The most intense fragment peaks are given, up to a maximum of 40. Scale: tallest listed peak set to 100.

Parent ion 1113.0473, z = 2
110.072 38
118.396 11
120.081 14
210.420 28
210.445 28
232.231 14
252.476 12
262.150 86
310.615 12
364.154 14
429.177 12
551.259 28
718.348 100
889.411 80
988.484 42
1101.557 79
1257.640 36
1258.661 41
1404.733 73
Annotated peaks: {"718.35": "y6", "889.41": "y8", "988.48": "y9", "1101.56": "y10", "1257.64": "y12", "1404.73": "y13", "364.15": "b3", "120.08": "F immonium"}
Proposed peptide: DFTTNLEFGVIVGNPPYGER
Match confidence: 90%
Other possibilities: none
Mods: none
Elemental formula: C101H149N25O32
Backbone bonds with an ion: 7 of 19
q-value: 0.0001
Species: Bacillus subtilis
Stretches of unproven order: D1-T3, T4-E7, G9-V10, G13-N14, P15-R20

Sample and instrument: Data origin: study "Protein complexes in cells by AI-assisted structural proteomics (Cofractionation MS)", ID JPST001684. Organism of origin: Bacillus subtilis subsp. subtilis str. 168. Conditions of this sample: strain: 168. Proteolytic enzyme: trypsin. Which instrument? Q Exactive.